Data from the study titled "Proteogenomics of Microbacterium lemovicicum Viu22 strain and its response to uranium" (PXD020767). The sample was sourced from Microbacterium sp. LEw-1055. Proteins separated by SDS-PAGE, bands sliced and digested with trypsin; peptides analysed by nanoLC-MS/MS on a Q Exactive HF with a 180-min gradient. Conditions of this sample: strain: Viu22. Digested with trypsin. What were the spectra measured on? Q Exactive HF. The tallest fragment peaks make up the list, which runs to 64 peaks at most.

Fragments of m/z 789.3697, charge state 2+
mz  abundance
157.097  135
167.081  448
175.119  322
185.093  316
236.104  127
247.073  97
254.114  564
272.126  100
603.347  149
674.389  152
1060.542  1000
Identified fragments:
ion	m/z
y1 +R	175.119
y5	603.347
y6 +A	674.389
y10	1060.542
b2 +MD	247.073
internal PS-CO	157.097
internal PS-H2O	167.081
internal PS	185.093
internal PSS-H2O	254.114
internal PSS	272.126
Top candidate: MDPSSPSAMASLVER (prob. 0.90)
Modifications: none | Calculated monoisotopic mass: 1576.7225 Da | Intensity explained: 96% | Measured neutral mass: 1576.725 Da | Order taken from the database: M1-D2, P3-S5, P6-M9, S11-E14